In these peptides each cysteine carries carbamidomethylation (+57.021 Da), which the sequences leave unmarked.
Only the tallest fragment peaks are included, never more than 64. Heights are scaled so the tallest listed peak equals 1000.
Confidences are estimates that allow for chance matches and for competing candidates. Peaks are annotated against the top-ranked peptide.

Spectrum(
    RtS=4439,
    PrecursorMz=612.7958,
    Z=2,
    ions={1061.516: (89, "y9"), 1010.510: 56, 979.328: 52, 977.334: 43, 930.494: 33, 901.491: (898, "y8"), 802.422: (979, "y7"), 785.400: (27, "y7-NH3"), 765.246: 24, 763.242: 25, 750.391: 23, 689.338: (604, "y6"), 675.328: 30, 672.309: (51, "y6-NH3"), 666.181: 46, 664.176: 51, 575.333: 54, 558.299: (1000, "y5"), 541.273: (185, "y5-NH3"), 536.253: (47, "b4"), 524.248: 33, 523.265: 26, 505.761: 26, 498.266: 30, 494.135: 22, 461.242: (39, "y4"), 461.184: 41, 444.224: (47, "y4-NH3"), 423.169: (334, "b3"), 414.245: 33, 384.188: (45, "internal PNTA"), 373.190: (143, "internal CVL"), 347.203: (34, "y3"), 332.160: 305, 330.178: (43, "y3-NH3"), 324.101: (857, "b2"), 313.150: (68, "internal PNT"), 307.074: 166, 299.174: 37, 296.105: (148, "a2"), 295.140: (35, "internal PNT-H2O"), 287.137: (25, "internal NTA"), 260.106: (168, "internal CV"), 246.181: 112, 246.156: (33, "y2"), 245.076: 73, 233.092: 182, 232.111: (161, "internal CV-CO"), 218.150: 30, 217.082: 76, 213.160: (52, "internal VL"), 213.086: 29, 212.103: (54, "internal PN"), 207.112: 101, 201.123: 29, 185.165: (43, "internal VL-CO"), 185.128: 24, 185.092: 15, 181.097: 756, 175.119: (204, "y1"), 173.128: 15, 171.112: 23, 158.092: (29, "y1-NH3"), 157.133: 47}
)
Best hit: YCVLMPNTAR (confident, 99%)
PTMs: only the fixed ones | Calculated monoisotopic mass: 1223.5791 Da | Matched intensity: 71% | Bond coverage: 9 of 9 | Source protein: Ribonuclease E (rne, Q5LS75) | Location: 319-328 | Taxon: Ruegeria pomeroyi | Observed mass: 1223.577 Da | Residues whose order the peaks leave open: none

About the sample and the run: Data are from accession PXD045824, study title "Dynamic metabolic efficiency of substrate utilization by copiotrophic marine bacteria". Species in the dataset: Alteromonas macleodii and Ruegeria pomeroyi DSS-3. Recorded for this sample: strain: DSS-3; material: cells; medium: acetate. Protein cleavage by trypsin. The experiment used Orbitrap Fusion as its mass spectrometer.